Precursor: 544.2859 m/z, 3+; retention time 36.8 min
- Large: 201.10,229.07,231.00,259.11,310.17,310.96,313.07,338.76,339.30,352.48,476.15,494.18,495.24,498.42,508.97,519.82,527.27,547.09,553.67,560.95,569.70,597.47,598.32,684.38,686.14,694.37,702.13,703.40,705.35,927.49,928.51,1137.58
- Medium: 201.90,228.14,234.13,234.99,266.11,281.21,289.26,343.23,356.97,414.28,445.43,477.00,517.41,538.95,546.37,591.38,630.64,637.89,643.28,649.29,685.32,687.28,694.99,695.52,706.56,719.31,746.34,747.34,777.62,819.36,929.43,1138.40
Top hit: DLKHPLDQSVSTYK
Confidence: firm, 99%
Calculated mass: 1629.8362 Da | Bonds covered: 10 of 13 | Precursor neutral mass: 1629.836 Da
Peaks accounted for: a2 at 201.10, b2 at 229.07, y2 at 310.17, b4 at 494.18, y4 at 498.42, b9-H2O 2+ at 508.97, y10 2+ at 569.70, b5 at 591.38, y5 at 597.47, y11 2+ at 637.89, y6 at 684.38, y6 isotope at 685.32, y12 2+ at 702.13, b7 at 819.36, y8 at 927.49, y10 at 1137.58, y10 isotope at 1138.40

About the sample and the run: Species: Arabidopsis thaliana. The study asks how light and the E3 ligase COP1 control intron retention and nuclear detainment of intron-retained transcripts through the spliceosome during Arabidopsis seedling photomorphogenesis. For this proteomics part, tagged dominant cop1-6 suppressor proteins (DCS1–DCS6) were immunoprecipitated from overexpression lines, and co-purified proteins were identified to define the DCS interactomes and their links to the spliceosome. Experimental condition: genotype: DCS5 overexpression (YFP tag); treatment: immunoprecipitation bait DCS5 (YFP tag). The sample was digested using trypsin. Acquisition: HCD on Orbitrap Fusion. Fragment masses are of low resolution, good to about 0.5 m/z.